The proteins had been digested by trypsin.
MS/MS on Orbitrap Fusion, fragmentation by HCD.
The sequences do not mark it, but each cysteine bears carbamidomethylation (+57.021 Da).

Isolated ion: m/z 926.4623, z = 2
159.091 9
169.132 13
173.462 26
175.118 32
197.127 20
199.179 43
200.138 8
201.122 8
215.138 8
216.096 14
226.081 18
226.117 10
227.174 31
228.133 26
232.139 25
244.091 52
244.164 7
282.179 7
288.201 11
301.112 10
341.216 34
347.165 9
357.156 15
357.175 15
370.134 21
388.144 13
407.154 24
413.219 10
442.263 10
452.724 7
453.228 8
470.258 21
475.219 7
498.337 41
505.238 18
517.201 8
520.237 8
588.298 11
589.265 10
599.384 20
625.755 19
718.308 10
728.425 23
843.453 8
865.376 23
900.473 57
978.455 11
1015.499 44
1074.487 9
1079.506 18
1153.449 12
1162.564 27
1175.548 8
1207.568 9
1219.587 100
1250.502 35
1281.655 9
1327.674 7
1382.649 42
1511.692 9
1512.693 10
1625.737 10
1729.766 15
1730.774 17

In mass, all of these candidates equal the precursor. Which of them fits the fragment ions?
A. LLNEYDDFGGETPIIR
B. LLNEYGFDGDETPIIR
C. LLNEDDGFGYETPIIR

Option B. Matched b and y ions per candidate: 12 for A, 16 for B and 11 for C.

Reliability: 99%
Fragment ions: [(175.118, "y(1)"), (199.179, "a(2)"), (200.138, "internal LN-CO"), (216.096, "internal NE-CO"), (226.081, "internal NE-H2O"), (227.174, "b(2)"), (228.133, "internal LN"), (244.091, "internal NE"), (288.201, "y(2)"), (341.216, "b(3)"), (357.175, "internal LNE"), (407.154, "internal NEY"), (442.263, "a(4)"), (453.228, "b(4)-NH3"), (470.258, "b(4)"), (498.337, "y(4)"), (520.237, "internal LNEY"), (599.384, "y(5)"), (728.425, "y(6)"), (843.453, "y(7)"), (900.473, "y(8)"), (1015.499, "y(9)"), (1162.564, "y(10)"), (1219.587, "y(11)"), (1382.649, "y(12)"), (1511.692, "y(13)"), (1512.693, "y(13) M+1"), (1625.737, "y(14)")]